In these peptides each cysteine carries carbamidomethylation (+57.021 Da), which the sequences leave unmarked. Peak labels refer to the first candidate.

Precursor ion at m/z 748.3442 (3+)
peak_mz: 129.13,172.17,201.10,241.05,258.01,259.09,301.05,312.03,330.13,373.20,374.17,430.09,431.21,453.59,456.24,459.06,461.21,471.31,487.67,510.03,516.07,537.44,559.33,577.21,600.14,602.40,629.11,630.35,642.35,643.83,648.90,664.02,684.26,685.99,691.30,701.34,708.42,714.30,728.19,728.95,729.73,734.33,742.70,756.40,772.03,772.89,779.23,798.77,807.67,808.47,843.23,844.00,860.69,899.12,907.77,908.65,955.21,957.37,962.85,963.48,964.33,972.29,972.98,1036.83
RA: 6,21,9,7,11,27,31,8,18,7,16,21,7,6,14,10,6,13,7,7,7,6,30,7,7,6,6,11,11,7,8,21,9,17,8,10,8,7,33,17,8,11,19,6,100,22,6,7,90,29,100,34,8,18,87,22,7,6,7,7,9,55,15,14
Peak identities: y4 (471.31) | y12^2 (664.02) | y13^2 +E (728.19) | y15^2 +AS (807.67) | y16^2 +A (843.23) | y17^2 +E (907.77) | y18^2 +E (972.29) | y19^2 +E (1036.83) | b2 +[+43.0058]-GA (172.17) | b3 +E (301.05) | b4 +E (430.09) | b5 +E (559.33) | b6 +A (630.35) | y1-H2O (129.13) | y6-NH3 or b7-NH3 (684.26) | y6 or b7 (701.34) | y14^2 or b15^2 (772.03) | precursor-H2O^3 (742.70) | b4 13C (431.21)
Ranking:
1) [+43.0058]-GAEEEAASERPGGEETEARPK | 80%

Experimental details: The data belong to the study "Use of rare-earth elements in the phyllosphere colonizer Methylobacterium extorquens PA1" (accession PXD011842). Sampled organism(s): Methylorubrum extorquens PA1. Sample conditions: strain: PA1; material: bacterial cells. Peptides were produced with trypsin as the protease. Note that the data were acquired on Orbitrap Fusion with HCD fragmentation. Fragment m/z values are accurate only to about 0.5.